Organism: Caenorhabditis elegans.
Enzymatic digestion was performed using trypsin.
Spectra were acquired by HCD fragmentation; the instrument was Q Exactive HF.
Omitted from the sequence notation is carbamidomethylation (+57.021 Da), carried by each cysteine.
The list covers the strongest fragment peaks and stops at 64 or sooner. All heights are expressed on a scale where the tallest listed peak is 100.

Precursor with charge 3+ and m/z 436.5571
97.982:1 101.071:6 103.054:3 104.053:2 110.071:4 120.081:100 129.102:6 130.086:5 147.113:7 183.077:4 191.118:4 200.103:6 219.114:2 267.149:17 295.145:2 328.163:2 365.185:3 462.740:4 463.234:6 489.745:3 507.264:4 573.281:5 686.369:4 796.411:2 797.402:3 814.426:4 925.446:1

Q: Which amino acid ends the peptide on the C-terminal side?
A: Lysine, symbol K.

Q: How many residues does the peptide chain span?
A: Length: 11 residues.

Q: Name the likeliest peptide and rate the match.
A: FFAQQLHASMK
Reliability: 99%

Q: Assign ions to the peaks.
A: 101.07 = immonium Q, 104.05 = immonium M, 110.07 = immonium H, 120.08 = immonium F, 129.10 = y1-H2O, 130.09 = y1-NH3, 147.11 = y1, 191.12 = int FA-CO, 200.10 = int AQ, 219.11 = int FA, 267.15 = a2, 295.15 = b2, 328.16 = int AQQ, 365.19 = y3, 462.74 = y8-H2O++, 463.23 = b8-H2O++, 507.26 = y9++, 573.28 = y5, 686.37 = y6, 796.41 = y7-H2O, 797.40 = y7-NH3, 814.43 = y7

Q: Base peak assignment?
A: The ion at m/z 120.081 is immonium F, corresponding to the immonium ion of phenylalanine.